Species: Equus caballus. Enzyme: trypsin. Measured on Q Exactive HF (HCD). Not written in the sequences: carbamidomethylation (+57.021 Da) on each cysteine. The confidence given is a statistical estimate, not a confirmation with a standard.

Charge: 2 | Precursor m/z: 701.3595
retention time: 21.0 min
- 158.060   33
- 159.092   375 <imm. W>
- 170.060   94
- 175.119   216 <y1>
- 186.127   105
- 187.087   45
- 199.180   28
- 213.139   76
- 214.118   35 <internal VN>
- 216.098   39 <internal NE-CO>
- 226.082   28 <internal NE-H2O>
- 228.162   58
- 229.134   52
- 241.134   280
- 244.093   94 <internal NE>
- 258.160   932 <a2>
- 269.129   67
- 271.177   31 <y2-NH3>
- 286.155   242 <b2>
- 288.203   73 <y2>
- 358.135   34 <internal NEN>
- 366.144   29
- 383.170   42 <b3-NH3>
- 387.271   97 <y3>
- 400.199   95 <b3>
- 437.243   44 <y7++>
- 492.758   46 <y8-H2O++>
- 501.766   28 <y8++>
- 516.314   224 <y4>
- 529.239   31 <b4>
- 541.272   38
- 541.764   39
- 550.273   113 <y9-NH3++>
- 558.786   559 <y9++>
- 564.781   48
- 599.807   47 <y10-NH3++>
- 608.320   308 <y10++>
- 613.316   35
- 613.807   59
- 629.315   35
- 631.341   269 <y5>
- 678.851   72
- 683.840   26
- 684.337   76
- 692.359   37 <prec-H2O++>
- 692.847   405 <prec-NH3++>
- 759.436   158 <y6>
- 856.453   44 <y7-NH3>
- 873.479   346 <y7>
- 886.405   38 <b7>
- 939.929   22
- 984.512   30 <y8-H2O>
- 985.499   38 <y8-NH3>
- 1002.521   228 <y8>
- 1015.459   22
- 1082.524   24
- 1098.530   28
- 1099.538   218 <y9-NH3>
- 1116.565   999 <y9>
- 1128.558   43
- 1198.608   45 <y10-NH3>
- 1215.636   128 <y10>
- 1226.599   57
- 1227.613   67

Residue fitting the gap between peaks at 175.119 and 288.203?
Observed 113.084, residue mass 113.084, matched to leucine or isoleucine (L/I).

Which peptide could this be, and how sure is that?
WVNENKDEVLR
Confidence: 99%

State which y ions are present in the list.
y1, y2, y3, y4, y5, y6, y7, y8, y9 and y10.

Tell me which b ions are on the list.
b2, b3, b4 and b7.

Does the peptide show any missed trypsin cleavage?
1: after K6.

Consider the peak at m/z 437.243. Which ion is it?
m/z 437.243 is identified as y7++, representing the last 7 residues (NKDEVLR), charge 2+.